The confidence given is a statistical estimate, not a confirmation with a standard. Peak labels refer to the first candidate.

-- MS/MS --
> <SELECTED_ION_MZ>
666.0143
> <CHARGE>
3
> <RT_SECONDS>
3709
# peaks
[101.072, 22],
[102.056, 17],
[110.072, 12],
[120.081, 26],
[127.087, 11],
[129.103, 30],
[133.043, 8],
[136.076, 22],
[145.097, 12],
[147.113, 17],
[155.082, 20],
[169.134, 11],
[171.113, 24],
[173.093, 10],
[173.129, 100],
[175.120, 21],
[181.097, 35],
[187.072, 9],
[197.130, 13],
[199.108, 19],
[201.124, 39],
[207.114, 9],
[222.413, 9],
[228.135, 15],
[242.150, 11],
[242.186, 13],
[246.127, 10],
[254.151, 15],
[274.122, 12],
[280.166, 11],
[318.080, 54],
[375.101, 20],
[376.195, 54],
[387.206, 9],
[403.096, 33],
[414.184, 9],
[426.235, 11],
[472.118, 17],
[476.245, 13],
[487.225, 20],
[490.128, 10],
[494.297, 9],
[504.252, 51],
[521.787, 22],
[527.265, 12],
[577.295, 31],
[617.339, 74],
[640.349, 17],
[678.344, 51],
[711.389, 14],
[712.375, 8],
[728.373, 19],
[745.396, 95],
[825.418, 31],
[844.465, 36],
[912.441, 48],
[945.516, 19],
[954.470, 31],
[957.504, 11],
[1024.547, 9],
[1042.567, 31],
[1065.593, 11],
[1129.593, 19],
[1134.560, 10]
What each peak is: 175.120 y(1) +R; 376.195 y(4) +GSG; 504.252 y(5) +Q; 617.339 y(6) +L; 745.396 y(7) +Q; 844.465 y(8) +V; 945.516 y(9) +T; 1042.567 y(10) +P; 521.787 y(10)^2; 155.082 b(2) +GP; 254.151 b(3) +V; 414.184 b(4) +C(+57.02); 527.265 b(5) +L; 640.349 b(6) +L; 711.389 b(7) +A; 954.470 b(10) +GGE; 487.225 y(5)-NH3; 728.373 y(7)-NH3; 1024.547 y(10)-H2O; 1134.560 b(12)-H2O; 127.087 a(2); 169.134 PV-CO internal; 171.113 PT-CO internal; 173.129 TV-CO internal; 181.097 PT-H2O internal; 187.072 GE internal; 197.130 PV internal; 199.108 PT internal; 201.124 TV internal; 228.135 VQ internal; 242.150 QL internal; 246.127 C(+57.02)L-CO internal; 274.122 C(+57.02)L internal; 387.206 C(+57.02)LL internal; 426.235 PTVQ internal; 101.072 immonium Q; 102.056 immonium E; 133.043 immonium C(cam)
First choice: GPVC(+57.02)LLAGGEPTVQLQGSGR (99%)
Chemical formula: C84H142N26O28S; Calculated mass: 1995.0208 Da; Error: +0.2 ppm; Share of listed intensity explained: 64%; From protein: Glycerate kinase (GLYCTK, Q8IVS8); Residues: 400-419; Observed mass: 1995.021 Da; Residues the ladder does not order: G1-P2, G8-E10, G17-G19

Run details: The analysed material came from Homo sapiens. Conditions of this sample: material: liver tissue; method: LC-MS/MS, Q Exactive HF. Digested with trypsin. For these spectra the fragmentation method was HCD.